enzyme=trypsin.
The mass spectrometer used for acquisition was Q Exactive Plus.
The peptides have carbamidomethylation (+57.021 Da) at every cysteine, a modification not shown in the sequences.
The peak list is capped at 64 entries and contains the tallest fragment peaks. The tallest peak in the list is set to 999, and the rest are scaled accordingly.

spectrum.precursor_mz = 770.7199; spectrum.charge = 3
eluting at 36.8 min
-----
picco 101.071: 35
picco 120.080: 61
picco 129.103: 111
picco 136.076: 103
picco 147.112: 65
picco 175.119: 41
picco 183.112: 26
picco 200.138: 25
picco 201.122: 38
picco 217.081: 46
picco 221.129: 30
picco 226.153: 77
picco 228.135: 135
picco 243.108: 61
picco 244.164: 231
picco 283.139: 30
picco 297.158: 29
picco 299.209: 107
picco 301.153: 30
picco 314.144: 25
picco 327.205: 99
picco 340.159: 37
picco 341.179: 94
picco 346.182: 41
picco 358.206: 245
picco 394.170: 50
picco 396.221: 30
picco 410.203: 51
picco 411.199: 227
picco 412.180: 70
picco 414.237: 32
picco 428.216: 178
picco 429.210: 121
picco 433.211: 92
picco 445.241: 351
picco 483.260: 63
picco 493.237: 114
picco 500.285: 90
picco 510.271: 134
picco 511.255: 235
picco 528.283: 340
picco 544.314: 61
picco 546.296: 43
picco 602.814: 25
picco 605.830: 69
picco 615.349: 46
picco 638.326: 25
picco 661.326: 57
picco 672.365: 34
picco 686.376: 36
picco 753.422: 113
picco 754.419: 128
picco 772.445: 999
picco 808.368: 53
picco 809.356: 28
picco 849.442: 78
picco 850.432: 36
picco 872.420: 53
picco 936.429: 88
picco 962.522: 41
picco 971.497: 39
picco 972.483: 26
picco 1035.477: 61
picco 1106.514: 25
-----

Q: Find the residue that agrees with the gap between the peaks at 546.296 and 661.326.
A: Delta = 115.030; match: aspartate (D) (residue mass 115.027).

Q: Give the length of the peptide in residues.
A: Peptide length = 20 residues.

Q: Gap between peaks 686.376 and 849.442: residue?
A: The spacing comes out at 163.066. That corresponds to tyrosine (Y), residue mass 163.063.

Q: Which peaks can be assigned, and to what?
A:
y1	175.119
y3	346.182
y4	433.211
y5	546.296
y6	661.326
y7	808.368
y8	936.429
y9	1035.477
y10	1106.514
b2	217.081
b6	686.376
b7	849.442
b8	962.522
b10++	602.814
b11++	638.326
y5-H2O	528.283
y8-CH4SO	872.420
imm Q	101.071
imm Y	136.076

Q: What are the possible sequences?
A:
1) SELKDLYINQAVQM[+15.9949]DISGNR (99%)